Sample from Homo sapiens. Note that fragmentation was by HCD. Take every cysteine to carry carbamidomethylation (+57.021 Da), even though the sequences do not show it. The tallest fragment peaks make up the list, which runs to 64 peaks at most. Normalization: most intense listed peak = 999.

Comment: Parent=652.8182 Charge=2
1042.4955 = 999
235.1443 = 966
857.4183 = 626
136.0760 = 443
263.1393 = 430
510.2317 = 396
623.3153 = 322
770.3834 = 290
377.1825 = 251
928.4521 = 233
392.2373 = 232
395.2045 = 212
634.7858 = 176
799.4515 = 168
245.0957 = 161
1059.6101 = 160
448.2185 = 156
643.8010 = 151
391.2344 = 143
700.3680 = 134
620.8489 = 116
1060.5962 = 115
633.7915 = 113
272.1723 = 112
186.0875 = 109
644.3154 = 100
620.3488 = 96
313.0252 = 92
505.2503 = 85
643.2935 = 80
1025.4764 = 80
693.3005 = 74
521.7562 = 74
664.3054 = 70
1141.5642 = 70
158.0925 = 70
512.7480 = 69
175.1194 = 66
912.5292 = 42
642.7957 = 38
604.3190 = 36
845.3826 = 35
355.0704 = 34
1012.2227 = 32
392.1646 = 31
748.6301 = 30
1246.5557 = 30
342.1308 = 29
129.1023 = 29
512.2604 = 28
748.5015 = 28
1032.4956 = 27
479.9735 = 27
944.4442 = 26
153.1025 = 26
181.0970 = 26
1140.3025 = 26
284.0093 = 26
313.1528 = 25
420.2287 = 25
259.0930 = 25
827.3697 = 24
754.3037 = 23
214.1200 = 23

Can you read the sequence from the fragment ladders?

Neutral mass 1303.622 Da (precursor m/z 652.8182, 2+).

Beginning at water plus a proton (19.018), read the y ions from the C-terminus:
y1 175.1194: +156.1016 = R
y3 395.2045: +220.0851 = tentatively G + Y, order unknown
y4 510.2317: +115.0272 = D
y5 623.3153: +113.0836 = L/I
y6 770.3834: +147.0681 = F
y7 857.4183: +87.0349 = S
y8 928.4521: +71.0338 = A
y9 1042.4955: +114.0434 = N
y10 1141.5642: +99.0687 = V
From the last y ion to the intact peptide (MH+): 163.06 = Y

For the b series, read from the N-terminus and start from a proton (1.007):
b2 263.1393: +262.1320 = tentatively V + Y, order unknown
b3 377.1825: +114.0432 = N
b4 448.2185: +71.0360 = A

Sequence with mass gaps: YVNASFLD[gap 220.0851]R. L = Leu or Ile.

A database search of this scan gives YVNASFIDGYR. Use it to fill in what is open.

220.0851 = GY (calculated 220.085)
The peptide's calculated mass is 1303.620 Da.

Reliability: confident, 99%
What each peak is: 136.0760 immonium Y | 158.0925 y1-NH3 | 175.1194 y1 | 186.0875 int(NA) | 214.1200 int(VN) | 235.1443 a2 | 263.1393 b2 | 377.1825 b3 | 395.2045 y3 | 448.2185 b4 | 510.2317 y4 | 512.7480 y9-H2O++ | 521.7562 y9++ | 623.3153 y5 | 664.3054 b6-H2O | 770.3834 y6 | 857.4183 y7 | 928.4521 y8 | 1025.4764 y9-NH3 | 1042.4955 y9 | 1141.5642 y10